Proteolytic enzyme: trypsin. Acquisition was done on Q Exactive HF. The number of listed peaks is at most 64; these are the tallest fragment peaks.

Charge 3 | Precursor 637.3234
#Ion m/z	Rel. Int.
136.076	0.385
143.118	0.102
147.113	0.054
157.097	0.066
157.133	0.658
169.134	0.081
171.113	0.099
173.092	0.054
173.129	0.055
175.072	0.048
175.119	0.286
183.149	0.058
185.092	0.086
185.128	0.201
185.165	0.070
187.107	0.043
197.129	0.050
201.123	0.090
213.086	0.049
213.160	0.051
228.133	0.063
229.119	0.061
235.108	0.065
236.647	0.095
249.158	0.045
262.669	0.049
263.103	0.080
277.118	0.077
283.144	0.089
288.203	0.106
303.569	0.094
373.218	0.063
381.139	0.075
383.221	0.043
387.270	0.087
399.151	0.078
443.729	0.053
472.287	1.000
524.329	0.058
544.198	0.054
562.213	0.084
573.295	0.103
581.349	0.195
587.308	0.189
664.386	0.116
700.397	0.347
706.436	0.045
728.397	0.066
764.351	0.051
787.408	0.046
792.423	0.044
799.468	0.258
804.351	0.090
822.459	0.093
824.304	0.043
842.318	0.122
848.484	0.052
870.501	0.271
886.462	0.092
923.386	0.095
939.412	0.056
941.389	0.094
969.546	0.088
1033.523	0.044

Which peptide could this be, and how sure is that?
EGETYFDVVAVIDPVTR
Assignment confidence: 99%

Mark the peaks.
472.287: y4 | 136.076: imm Y | 700.397: y6 | 175.119: y1 | 870.501: y8 | 799.468: y7 | 587.308: y5 | 842.318: b7 | 143.118: VA-CO internal | 171.113: VA internal | 236.647: y4(2+) | 941.389: b8 | 201.123: VT internal | 185.092: DP-CO internal | 562.213: b5-H2O | 169.134: PV-CO internal | 263.103: FD internal | 399.151: b4-H2O | 185.165: VI-CO internal | 235.108: FD-CO internal | 228.133: y4-NH3(2+) | 229.119: ID internal | 173.129: VT-CO internal | 213.160: VI internal | 197.129: PV internal | 213.086: DP internal | 824.304: b7-H2O